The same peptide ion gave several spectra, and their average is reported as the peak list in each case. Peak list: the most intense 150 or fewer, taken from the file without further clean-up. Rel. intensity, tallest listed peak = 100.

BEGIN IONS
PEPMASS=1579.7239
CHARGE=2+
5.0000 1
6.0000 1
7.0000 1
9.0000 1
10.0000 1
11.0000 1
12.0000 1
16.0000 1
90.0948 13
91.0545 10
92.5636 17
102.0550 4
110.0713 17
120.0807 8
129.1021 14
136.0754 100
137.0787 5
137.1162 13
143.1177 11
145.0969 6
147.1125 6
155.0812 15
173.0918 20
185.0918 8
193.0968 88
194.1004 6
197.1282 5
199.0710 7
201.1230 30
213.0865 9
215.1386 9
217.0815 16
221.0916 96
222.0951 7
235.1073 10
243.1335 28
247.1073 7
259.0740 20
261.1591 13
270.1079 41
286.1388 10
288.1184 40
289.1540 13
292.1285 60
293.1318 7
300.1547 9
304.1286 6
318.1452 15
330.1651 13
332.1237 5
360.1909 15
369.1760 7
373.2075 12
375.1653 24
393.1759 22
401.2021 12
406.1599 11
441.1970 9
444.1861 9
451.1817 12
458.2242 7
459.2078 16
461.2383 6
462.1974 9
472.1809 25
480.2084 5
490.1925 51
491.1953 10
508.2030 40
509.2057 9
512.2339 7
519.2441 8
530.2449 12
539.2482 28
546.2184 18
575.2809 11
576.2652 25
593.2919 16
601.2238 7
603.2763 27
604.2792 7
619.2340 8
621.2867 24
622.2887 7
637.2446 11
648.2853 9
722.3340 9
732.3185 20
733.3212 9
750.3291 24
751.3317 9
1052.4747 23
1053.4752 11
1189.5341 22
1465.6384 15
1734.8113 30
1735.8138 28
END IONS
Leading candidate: GYATDIEM[Oxidation]IGIEDGIVEFHRNNETTSCK
Est. probability: 90%
PTMs: oxidation on M8 | Chemical formula: C133H208N36O49S2 | Theoretical neutral mass: 3157.4332 Da | Intensity explained: 74% | Bonds covered: 12 of 27 | Order taken from the database: G1-Y2, M8-D13, G14-V16, E17-F18, R20-E23, T24-C27
Fragment matches:
E immonium: 102.0550
H immonium: 110.0713
F immonium: 120.0807
y1-H2O: 129.1021
Y immonium: 136.0754
Y immonium 13C: 137.0787
AT-CO internal: 145.0969
y1: 147.1125
AT-H2O internal: 155.0812
AT internal: 173.0918
a2: 193.0968
a2 13C: 194.1004
TD-H2O internal: 199.0710
IE-CO internal: 215.1386
TD internal: 217.0815
b2: 221.0916
b2 13C: 222.0951
YA internal: 235.1073
IE internal: 243.1335
ATD-H2O internal: 270.1079
DGI internal: 286.1388
ATD internal: 288.1184
b3: 292.1285
b3 13C: 293.1318
GIE internal: 300.1547
M[Oxidation]IG internal: 318.1452
TDI internal: 330.1651
b4-H2O: 375.1653
b4: 393.1759
ATDI internal: 401.2021
YATD internal: 451.1817
TDIE internal: 459.2078
a5: 480.2084
b5-H2O: 490.1925
b5-H2O 13C: 491.1953
b5: 508.2030
b5 13C: 509.2057
y5: 539.2482
a6: 593.2919
b6-H2O: 603.2763
b6-H2O 13C: 604.2792
b6: 621.2867
b6 13C: 622.2887
a7: 722.3340
b7-H2O: 732.3185
b7-H2O 13C: 733.3212
b7: 750.3291
b7 13C: 751.3317
y9: 1052.4747
y9 13C: 1053.4752
y10: 1189.5341
y12: 1465.6384
y15: 1734.8113
y15 13C: 1735.8138

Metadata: The analysed material came from Escherichia coli. Fragmentation was done with HCD.